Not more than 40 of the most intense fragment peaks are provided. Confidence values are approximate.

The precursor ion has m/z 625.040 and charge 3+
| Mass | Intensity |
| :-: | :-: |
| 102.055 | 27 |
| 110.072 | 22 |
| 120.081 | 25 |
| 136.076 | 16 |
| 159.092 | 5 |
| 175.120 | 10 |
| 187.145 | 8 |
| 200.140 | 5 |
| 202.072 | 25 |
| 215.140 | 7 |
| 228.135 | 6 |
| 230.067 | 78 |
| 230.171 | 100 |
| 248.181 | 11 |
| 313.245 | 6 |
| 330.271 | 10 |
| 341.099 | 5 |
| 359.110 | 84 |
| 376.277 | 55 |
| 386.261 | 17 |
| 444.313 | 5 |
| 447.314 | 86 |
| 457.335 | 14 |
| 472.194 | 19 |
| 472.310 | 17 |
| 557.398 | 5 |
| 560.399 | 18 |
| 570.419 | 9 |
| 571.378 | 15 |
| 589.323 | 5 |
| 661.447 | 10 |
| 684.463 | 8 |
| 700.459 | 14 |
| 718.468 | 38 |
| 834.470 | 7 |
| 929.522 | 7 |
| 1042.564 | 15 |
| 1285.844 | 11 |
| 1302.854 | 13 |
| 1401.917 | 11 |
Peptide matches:
1. (tmt)-EELVK(succ)NLGTIAK(tmt) (0.90)
Chemical formula: C78[13C]8H147N17[15N]2O26 | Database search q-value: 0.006 | Observed mass: 1872.098 Da | Order taken from the database: E1-N6
Assigned peaks: 376.28 is y1, 447.31 is y2, 560.40 is y3, 661.45 is y4, 718.47 is y5, 1042.56 is b6, 700.46 is y5-H2O, 102.06 is E immonium, 230.17 is whole tag

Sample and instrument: Sample source (organism): Homo sapiens. Sample conditions: strain: iPSC line with NKX2-1 GFP and SFTPC tdTomato reporters; material: iPSC-derived alveolar epithelial type 2 cells; genotype: doxycycline-inducible KRAS G12D in AAVS1; extract: whole proteome; tmt mix: doxycycline vs vehicle. Proteolytic enzyme: trypsin. The data come from Q Exactive HF-X. Fragment m/z values are singly charged equivalents where a charge could be assigned, and as recorded otherwise.